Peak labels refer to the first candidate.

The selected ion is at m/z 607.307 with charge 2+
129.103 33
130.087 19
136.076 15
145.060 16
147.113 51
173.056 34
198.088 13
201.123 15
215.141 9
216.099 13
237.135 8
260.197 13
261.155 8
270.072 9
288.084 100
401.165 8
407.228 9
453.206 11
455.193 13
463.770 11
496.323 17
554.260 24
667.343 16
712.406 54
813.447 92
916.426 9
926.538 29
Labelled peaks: 147.113 -> y1+ +K; 260.197 -> y2+ +I; 496.323 -> y4+ +HV; 712.406 -> y6+ +SE; 813.447 -> y7+ +T; 407.228 -> y7++; 926.538 -> y8+ +L; 463.770 -> y8++; 173.056 -> b2+ +DG; 288.084 -> b3+ +D; 401.165 -> b4+ +L; 129.103 -> y1-H2O+; 130.087 -> y1-NH3+; 270.072 -> b3-H2O+; 145.060 -> a2+; 215.141 -> LT internal; 237.135 -> HV internal; 453.206 -> SEHV internal; 455.193 -> TSEH internal
Top candidate: DGDLTSEHVIK
P(correct): 0.99
PTMs: none
Elemental formula: C51H84N14O20
Calculated monoisotopic mass: 1212.5986 Da
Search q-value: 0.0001
Precursor neutral mass: 1212.599 Da
Residues whose order the peaks leave open: D1-G2, S6-E7, H8-V9

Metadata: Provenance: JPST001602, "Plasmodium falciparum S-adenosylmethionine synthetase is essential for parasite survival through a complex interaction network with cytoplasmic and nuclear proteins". Experimental condition: organism: Plasmodium falciparum; strain: NF54; extract: streptavidin pull-down of biotinylated proteins; method: nanoLC-MS/MS Orbitrap Exploris 480 DDA positive mode. The sample was digested using trypsin. Tandem mass spectra were obtained by HCD.